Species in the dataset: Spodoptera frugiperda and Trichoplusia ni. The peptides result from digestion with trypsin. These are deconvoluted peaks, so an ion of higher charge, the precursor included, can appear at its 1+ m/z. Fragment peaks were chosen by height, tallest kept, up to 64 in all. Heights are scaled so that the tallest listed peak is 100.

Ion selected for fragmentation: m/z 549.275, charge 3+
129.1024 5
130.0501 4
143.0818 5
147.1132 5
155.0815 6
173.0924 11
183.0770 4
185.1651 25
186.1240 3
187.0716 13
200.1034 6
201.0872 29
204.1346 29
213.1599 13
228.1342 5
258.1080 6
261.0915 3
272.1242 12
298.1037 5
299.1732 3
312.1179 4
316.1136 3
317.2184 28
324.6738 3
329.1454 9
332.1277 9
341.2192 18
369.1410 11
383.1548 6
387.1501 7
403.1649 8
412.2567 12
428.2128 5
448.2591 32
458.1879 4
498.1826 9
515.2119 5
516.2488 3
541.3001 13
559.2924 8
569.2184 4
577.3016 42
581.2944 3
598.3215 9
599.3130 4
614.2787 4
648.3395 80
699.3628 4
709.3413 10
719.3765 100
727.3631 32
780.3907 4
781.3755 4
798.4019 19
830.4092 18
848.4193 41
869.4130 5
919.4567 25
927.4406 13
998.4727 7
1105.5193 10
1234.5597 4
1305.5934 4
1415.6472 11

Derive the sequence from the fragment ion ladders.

The precursor m/z of 549.275 at charge 3+ translates to a neutral mass of 1644.803 Da.

y ladder, starting at 19.018 for water plus a proton, read from the C-terminus:
y1 147.1132: +128.0954 = K
y2 204.1346: +57.0214 = G
y3 317.2184: +113.0838 = L/I
y4 448.2591: +131.0407 = M
y5 577.3016: +129.0425 = E
y6 648.3395: +71.0379 = A
y7 719.3765: +71.0370 = A
y8 848.4193: +129.0428 = E
y9 919.4567: +71.0374 = A
y(n) 1105.5193: +186.0626 = maybe W, or A + D, or E + G; order not shown
y(n) 1234.5597: +129.0404 = E
y(n) 1305.5934: +71.0337 = A
Mass difference, last y ion to MH+: 340.22 = residues left unassigned

b-ion ladder, read starting at the N-terminus, from a single proton (1.007):
b2 213.1599: +212.1526 = maybe L/I + V; order not shown
b3 341.2192: +128.0593 = Q
b4 412.2567: +71.0375 = A
b5 541.3001: +129.0434 = E
b6 598.3215: +57.0214 = G
b7 727.3631: +129.0416 = E
b8 798.4019: +71.0388 = A
b9 927.4406: +129.0387 = E
b10 998.4727: +71.0321 = A

Putting the steps together: (212.1526 Da)QAEGEAEAAEMLGK. This is not a full sequence. Any L could be I.

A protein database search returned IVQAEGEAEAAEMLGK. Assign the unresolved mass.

The gap of 212.1526 is IV, calculated 212.152.
Its calculated mass is 1644.803 Da, and the precursor gives 1644.803.

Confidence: high
Fragment ions: y1-H2O+ = 129.1024; int AA = 143.0818; y1+ = 147.1132; int AE-CO = 173.0924; int AE-H2O = 183.0770; a2+ = 185.1651; y2-H2O+ = 186.1240; int EG = 187.0716; int QA = 200.1034; int AE = 201.0872; y2+ = 204.1346; b2+ = 213.1599; int VQ = 228.1342; int AEG = 258.1080; int EM = 261.0915; int AEA = 272.1242; int EGE-H2O = 298.1037; int VQA = 299.1732; int EGE = 316.1136; y3+ = 317.2184; y6++ = 324.6738; int QAE = 329.1454; int AEM = 332.1277; b3+ = 341.2192; int AEGE = 387.1501; int AAEM = 403.1649; b4+ = 412.2567; int VQAE = 428.2128; y4+ = 448.2591; b5+ = 541.3001; y5-H2O+ = 559.2924; y5+ = 577.3016; b6-NH3+ = 581.2944; b6+ = 598.3215; y6+ = 648.3395; y7+ = 719.3765; b7+ = 727.3631; b8-H2O+ = 780.3907; b8-NH3+ = 781.3755; b8+ = 798.4019; y8-H2O+ = 830.4092; y8+ = 848.4193; y9+ = 919.4567; b9+ = 927.4406; b10+ = 998.4727; y11+ = 1105.5193; y12+ = 1234.5597; y13+ = 1305.5934; y14-H2O+ = 1415.6472